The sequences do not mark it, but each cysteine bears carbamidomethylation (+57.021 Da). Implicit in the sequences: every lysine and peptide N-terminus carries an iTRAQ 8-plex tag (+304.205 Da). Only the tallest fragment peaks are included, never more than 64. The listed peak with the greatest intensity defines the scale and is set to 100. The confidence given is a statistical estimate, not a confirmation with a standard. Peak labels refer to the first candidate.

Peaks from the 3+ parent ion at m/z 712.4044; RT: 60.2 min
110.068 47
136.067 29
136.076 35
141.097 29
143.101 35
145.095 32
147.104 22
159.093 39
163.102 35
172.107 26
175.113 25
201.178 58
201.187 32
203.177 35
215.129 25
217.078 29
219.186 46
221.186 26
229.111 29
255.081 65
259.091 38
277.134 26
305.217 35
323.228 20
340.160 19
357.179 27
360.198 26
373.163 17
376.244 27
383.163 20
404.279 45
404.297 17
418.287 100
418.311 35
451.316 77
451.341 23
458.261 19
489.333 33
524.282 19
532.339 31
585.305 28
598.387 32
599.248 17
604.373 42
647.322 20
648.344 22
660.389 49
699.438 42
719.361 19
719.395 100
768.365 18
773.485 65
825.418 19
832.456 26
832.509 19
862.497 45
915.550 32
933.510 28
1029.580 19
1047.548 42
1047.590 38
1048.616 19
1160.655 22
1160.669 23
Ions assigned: 136.076 = imm Y, 451.316 = y1, 489.333 = b2, 598.387 = y2, 699.438 = y3, 719.395 = b4, 832.456 = b5, 862.497 = y4, 933.510 = b6, 1047.548 = b7, 1160.655 = b8
Match: LADDLTNLLYTFK
Estimated confidence: near certain, 99%
Modified residues: only the fixed ones | Chemical formula: C85[13C]14H159N21[15N]2O28 | Precursor error: -10.4 ppm | Share of listed intensity explained: 23% | Backbone bonds with an ion: 10 of 12 | Measured neutral mass: 2134.191 Da | Residues the ladder does not order: L1-A2

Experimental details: Sample from Arachis hypogaea. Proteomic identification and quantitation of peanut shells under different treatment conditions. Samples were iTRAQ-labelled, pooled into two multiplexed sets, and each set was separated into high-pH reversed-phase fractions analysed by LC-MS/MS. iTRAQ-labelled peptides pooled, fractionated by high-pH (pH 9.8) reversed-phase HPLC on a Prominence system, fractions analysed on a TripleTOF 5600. Experimental condition: run type: fraction series; material: shell; extract: high-pH reversed-phase peptide fraction; itraq channels: mixed treatment conditions. Protease for the digest: trypsin. Measurements were performed with TripleTOF 5600 as the instrument.